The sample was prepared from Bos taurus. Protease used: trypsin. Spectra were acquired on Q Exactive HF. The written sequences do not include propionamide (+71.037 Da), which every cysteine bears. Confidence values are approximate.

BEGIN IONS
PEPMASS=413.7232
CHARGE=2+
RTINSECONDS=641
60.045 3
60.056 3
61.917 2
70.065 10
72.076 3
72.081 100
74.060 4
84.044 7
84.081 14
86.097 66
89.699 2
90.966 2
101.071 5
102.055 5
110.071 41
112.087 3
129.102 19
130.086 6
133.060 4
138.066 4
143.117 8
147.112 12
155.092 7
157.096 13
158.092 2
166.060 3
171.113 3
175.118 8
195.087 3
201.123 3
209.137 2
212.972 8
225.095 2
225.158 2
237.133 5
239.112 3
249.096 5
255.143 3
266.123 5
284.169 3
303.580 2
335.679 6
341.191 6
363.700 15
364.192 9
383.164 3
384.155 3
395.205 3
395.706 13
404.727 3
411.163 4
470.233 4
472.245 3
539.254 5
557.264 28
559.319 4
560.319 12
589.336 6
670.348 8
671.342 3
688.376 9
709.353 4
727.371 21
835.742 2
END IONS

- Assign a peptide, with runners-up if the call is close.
  VGISEGHK (high)

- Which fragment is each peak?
  72.081	imm. V
86.097	imm. L/I
110.071	imm. H
557.264	y5
727.371	y7
129.102	a2
84.081	imm. K-NH3
157.096	b2
147.112	y1
364.192	y7 2+
143.117	internal GI-CO
670.348	y6
84.044	imm. E-H2O
335.679	y6 2+
130.086	y1-NH3
341.191	y3
102.055	imm. E
539.254	y5-H2O
470.233	y4
411.163	internal SEGH
709.353	y7-H2O
195.087	internal GH
284.169	y2
60.045	imm. S
171.113	internal GI
201.123	internal IS

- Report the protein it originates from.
  ATP-dependent 6-phosphofructokinase (PFKP, E1BCW3), residues 554 to 561.

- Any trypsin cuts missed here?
  Zero missed sites.